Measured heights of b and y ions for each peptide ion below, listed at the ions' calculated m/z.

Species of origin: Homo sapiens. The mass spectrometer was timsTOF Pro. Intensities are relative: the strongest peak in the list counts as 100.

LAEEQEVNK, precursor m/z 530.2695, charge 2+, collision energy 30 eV
314.171	42	b(3)
360.224	45	y(3)
489.267	60	y(4)
617.325	30	y(5)
746.368	58	y(6)
875.411	100	y(7)
913.426	12	b(8)
946.448	37	y(8)

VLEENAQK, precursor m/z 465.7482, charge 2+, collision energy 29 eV
275.171	100	y(2)
346.208	69	y(3)
460.251	50	y(4)
589.294	38	y(5)
718.337	34	y(6)
831.421	55	y(7)

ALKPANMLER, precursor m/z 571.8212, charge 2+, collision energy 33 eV
417.246	7	y(3)
662.329	7	y(5)
733.366	24	y(6)
830.419	100	y(7)
958.514	13	y(8)

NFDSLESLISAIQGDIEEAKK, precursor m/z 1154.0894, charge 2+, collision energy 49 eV
464.178	76	b(4)
604.330	65	y(5)
706.304	76	b(6)
793.336	10	b(7)
889.463	24	y(8)
1017.521	49	y(9)
1019.504	61	b(9)
1130.605	76	y(10)
1288.674	100	y(12)
1290.658	73	b(12)
1475.738	21	b(14)

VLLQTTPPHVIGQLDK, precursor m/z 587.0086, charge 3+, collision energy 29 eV
454.302	87	b(4)
503.788	78	y(9)(2+)
552.314	100	y(10)(2+)
560.304	42	y(5)
600.361	50	b(11)(2+)
602.838	29	y(11)(2+)
673.388	59	y(6)
717.391	73	y(13)(2+)
772.456	82	y(7)
773.933	80	y(14)(2+)
987.562	52	b(9)
1006.568	53	y(9)
1103.621	84	y(10)
1204.668	34	y(11)